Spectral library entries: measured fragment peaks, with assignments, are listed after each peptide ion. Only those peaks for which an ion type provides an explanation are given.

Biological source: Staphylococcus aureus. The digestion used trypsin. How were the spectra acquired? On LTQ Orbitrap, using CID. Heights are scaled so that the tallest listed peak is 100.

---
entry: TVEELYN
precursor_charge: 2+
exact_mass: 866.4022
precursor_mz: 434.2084
peaks:
- [133.061, 12, "y1"]
- [201.124, 5, "b2"]
- [296.125, 24, "y2"]
- [409.208, 11, "y3"]
- [425.206, 8, "precursor-H2O^2+"]
- [459.211, 9, "b4"]
- [554.282, 5, "b5-H2O"]
- [572.294, 35, "b5"]
- [717.346, 16, "b6-H2O"]
- [735.357, 100, "b6"]
Chance of being right: 0.90

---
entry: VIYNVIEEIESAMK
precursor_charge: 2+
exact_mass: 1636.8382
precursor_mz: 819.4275
peaks:
- [278.114, 2, "int. YN"]
- [278.154, 2, "y2"]
- [349.191, 4, "y3"]
- [377.182, 3, "int. YNV"]
- [391.197, 1, "int. IYN"]
- [436.223, 21, "y4"]
- [462.271, 2, "a4"]
- [490.266, 7, "b4"]
- [547.255, 2, "y5-H2O"]
- [561.339, 4, "a5"]
- [565.265, 21, "y5"]
- [572.308, 12, "b5-NH3"]
- [589.335, 27, "b5"]
- [678.349, 11, "y6"]
- [685.393, 10, "b6-NH3"]
- [702.418, 16, "b6"]
- [704.347, 2, "y12-H2O^2+"]
- [713.350, 22, "y12^2+"]
- [789.387, 2, "y7-H2O"]
- [807.391, 19, "y7"]
- [810.420, 11, "precursor-H2O^2+"]
- [810.917, 14, "precursor-NH3^2+"]
- [831.463, 4, "b7"]
- [918.423, 3, "y8-H2O"]
- [936.434, 45, "y8"]
- [943.479, 3, "b8-NH3"]
- [960.503, 9, "b8"]
- [1031.503, 4, "y9-H2O"]
- [1049.518, 100, "y9"]
- [1056.563, 2, "b9-NH3"]
- [1073.589, 18, "b9"]
- [1148.587, 12, "y10"]
- [1185.601, 2, "b10-NH3"]
- [1202.629, 24, "b10"]
- [1262.630, 14, "y11"]
- [1289.664, 5, "b11"]
- [1342.688, 6, "b12-H2O"]
- [1407.676, 2, "y12-H2O"]
- [1425.694, 30, "y12"]
- [1473.737, 2, "b13-H2O"]
- [1491.741, 11, "b13"]
Chance of being right: 0.99